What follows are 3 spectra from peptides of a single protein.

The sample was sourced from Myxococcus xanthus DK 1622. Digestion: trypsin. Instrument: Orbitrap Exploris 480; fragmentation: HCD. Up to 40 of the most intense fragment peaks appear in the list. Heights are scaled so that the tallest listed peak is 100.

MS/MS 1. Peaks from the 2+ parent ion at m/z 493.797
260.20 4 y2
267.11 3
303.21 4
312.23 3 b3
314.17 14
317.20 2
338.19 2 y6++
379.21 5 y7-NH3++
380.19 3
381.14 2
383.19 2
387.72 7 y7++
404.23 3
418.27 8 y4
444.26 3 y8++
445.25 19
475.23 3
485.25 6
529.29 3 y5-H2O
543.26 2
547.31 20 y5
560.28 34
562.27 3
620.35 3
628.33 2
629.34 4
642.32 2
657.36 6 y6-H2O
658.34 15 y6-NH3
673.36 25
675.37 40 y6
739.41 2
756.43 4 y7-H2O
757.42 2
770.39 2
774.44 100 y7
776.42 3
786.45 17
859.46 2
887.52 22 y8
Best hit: VLVQEGTLK
ID confidence: very high

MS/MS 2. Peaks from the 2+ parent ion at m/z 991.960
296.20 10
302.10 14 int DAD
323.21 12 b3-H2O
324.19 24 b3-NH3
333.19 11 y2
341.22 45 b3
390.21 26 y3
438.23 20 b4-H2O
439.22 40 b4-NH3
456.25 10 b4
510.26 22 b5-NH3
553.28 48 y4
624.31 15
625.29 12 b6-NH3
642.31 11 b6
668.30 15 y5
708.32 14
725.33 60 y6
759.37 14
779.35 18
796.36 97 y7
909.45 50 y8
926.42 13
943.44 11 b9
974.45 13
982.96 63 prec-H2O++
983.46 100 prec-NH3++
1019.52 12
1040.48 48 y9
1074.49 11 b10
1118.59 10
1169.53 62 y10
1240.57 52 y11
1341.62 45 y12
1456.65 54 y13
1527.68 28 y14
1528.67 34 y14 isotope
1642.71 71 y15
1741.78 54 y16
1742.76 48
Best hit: QLVDADTAEMIAGDYGWK
ID confidence: very high

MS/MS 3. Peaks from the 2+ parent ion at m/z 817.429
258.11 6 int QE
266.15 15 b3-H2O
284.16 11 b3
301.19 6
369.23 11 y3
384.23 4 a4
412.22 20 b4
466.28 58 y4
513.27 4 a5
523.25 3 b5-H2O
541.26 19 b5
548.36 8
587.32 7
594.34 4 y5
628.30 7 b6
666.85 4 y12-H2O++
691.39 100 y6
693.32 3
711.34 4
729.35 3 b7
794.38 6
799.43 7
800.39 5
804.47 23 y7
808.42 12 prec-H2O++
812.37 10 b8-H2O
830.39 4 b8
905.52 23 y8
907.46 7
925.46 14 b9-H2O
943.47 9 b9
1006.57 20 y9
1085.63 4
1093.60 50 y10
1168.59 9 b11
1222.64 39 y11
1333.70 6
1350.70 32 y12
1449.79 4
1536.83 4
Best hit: PSVQESTTLPQPPPR
ID confidence: very high

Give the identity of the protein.
Translation initiation factor IF-2 (infB, Q1DAM6).

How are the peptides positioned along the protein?
PSVQESTTLPQPPPR (209-223), QLVDADTAEMIAGDYGWK (529-546), VLVQEGTLK (765-773).

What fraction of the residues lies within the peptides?
Coverage: 42 of 1072 residues, 4%.